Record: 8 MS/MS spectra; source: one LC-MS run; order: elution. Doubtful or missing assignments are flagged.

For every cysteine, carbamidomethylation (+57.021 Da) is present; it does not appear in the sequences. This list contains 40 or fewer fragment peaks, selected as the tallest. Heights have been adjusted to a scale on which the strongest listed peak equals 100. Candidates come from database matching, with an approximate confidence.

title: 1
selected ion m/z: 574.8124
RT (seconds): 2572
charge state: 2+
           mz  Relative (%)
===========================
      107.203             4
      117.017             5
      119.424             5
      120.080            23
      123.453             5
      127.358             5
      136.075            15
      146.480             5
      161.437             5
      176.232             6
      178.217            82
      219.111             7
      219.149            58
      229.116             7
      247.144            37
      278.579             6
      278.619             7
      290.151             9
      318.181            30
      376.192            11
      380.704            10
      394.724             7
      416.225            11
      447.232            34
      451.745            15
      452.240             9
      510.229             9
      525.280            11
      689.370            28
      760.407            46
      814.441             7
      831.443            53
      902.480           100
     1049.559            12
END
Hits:
1. VFAAAK[GG]ASNR [0.99]
Peak annotations: 120.08: imm(F), 219.11: internal FA, 219.15: a2, 247.14: b2, 290.15: internal FAA, 318.18: b3, 376.19: y3, 380.70: y6(2+), 416.23: y7(2+), 447.23: y4, 451.75: y8(2+), 525.28: y9(2+), 689.37: y5, 760.41: y6, 831.44: y7, 902.48: y8

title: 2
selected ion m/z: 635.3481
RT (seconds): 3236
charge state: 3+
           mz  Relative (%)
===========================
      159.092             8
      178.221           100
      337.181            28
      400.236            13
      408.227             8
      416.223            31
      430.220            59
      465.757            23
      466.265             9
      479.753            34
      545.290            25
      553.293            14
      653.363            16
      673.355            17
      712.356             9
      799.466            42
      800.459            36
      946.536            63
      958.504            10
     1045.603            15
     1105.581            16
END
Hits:
1. PGRPHQWVFPK[GG]DVVK [0.80]
2. PGRPHQWVFPKDVVK[GG] [0.10]
The peaks do not settle the modification site.
Peak annotations, taking the likeliest candidate: 159.09: imm(W), 337.18: b6(2+), 400.24: y6(2+), 430.22: b7(2+), 479.75: b8(2+), 545.29: b5, 553.29: b9(2+), 653.36: internal PK[GG]DVV, 673.36: b6, 799.47: y6, 946.54: y7, 958.50: b8, 1045.60: y8, 1105.58: b9

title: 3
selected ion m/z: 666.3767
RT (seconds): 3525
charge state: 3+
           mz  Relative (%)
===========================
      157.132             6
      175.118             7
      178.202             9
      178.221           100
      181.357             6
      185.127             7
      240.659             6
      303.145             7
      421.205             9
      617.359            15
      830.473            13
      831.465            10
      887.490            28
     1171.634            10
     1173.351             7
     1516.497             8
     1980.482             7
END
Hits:
1. IK[GG]VN[Deamidated]GKAGNLGGGVVTIER [0.85]
Peak annotations: 175.12: y1, 617.36: y5, 830.47: y8, 887.49: y9, 1171.63: y12

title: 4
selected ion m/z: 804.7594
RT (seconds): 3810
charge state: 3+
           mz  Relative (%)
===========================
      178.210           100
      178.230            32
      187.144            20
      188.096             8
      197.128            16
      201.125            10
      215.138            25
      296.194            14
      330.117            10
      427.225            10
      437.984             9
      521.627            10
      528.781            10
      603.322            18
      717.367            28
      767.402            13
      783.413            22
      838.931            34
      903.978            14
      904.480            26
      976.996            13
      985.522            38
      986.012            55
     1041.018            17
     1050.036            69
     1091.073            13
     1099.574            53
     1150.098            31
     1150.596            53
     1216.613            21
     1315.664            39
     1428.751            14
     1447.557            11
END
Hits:
1. ITVEYLQHIVEQK[GG]NGK[GG]ER [0.65]
Peak annotations: 187.14: a2, 197.13: b2-H2O, 201.13: internal TV, 215.14: b2, 296.19: b3-H2O, 603.32: y4, 717.37: y5, 783.41: y11(2+), 838.93: y12-NH3(2+), 903.98: y13(2+), 904.48: y13(2+) isotope, 977.00: y14-NH3(2+), 985.52: y14(2+), 1041.02: y15-H2O(2+), 1050.04: y15(2+), 1091.07: y16-NH3(2+), 1099.57: y16(2+), 1150.10: y17(2+), 1150.60: y17(2+) isotope, 1216.61: y8, 1315.66: y9, 1428.75: y10

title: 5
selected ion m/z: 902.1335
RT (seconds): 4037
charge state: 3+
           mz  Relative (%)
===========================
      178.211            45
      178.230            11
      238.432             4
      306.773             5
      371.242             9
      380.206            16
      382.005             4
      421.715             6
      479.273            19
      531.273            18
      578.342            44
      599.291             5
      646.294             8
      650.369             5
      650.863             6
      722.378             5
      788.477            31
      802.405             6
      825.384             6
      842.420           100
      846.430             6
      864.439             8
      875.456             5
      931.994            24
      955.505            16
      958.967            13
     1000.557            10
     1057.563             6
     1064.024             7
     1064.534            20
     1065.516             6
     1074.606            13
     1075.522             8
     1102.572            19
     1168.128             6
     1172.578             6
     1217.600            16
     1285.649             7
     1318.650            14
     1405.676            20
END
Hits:
1. K[GG]HVVPLPDGK[GG]STDFLPVDCPVR [0.90]
Peak annotations: 371.24: y3, 380.21: b2, 421.72: y7(2+), 479.27: b3, 531.27: y4, 578.34: b4, 646.29: y5, 650.37: b10(2+), 788.48: b6, 825.38: y7-NH3, 842.42: y7, 875.46: b14(2+), 931.99: b15(2+), 955.51: y8, 958.97: y16(2+), 1000.56: b8, 1064.02: y18(2+), 1102.57: y9, 1217.60: y10, 1318.65: y11, 1405.68: y12

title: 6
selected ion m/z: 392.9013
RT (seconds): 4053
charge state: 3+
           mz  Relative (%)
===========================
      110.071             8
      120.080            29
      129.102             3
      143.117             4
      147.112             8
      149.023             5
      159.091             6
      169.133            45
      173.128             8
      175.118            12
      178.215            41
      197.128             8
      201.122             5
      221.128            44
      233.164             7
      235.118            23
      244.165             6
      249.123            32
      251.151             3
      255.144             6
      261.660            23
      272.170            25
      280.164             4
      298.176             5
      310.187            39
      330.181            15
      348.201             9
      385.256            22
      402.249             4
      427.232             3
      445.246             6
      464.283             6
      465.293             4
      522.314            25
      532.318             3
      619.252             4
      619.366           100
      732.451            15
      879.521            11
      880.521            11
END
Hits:
1. PVTFLPHLPR [0.99]
Peak annotations: 110.07: imm(H), 120.08: imm(F), 169.13: a2, 173.13: internal VT-CO, 175.12: y1, 197.13: b2, 201.12: internal VT, 221.13: internal TF-CO, 235.12: internal PH, 249.12: internal TF, 251.15: internal HL, 255.14: y2-NH3, 261.66: y4(2+), 272.17: y2, 280.16: b3-H2O, 298.18: b3, 310.19: y5(2+), 348.20: internal LPH, 385.26: y3, 427.23: b4-H2O, 445.25: b4, 522.31: y4, 619.37: y5, 732.45: y6, 879.52: y7, 880.52: y7 isotope

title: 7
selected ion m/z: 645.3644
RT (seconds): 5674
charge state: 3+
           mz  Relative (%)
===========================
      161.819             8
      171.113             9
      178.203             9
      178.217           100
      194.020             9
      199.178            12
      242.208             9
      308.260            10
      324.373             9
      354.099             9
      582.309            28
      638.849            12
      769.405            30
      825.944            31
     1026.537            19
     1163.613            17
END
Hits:
1. GLLINFIHHNW[Trp->Kynurenin]PSLLR [0.35]
Peak annotations: 171.11: b2, 582.31: y9(2+), 638.85: y10(2+), 769.41: y12(2+), 825.94: y13(2+), 1026.54: y8, 1163.61: y9

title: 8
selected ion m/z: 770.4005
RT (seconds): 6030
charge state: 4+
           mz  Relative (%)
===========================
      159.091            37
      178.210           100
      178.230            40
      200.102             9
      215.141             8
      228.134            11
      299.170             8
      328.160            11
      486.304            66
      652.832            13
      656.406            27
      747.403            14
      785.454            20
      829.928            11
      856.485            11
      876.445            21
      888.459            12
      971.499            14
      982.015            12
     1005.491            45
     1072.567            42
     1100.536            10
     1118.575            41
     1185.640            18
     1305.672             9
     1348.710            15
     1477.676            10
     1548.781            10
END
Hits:
1. IK[GG]DYLEELWVQAQYITDAEGLPK[GG]K [0.30]
Peak annotations: 159.09: imm(W), 200.10: internal QA, 215.14: internal IT, 228.13: internal VQ, 299.17: internal VQA, 328.16: internal QAQ, 486.30: y3, 652.83: b9(2+), 656.41: y5, 747.40: b5, 785.45: y6, 829.93: y14-NH3(2+), 856.49: y7, 876.45: b6, 971.50: y8, 1005.49: b7, 1072.57: y9, 1118.58: b8, 1185.64: y10, 1348.71: y11

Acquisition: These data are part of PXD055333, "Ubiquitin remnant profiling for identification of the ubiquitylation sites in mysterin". The biological material was derived from Homo sapiens. Digest: trypsin. Instrument used: Orbitrap Fusion Lumos. Fragmentation used: HCD.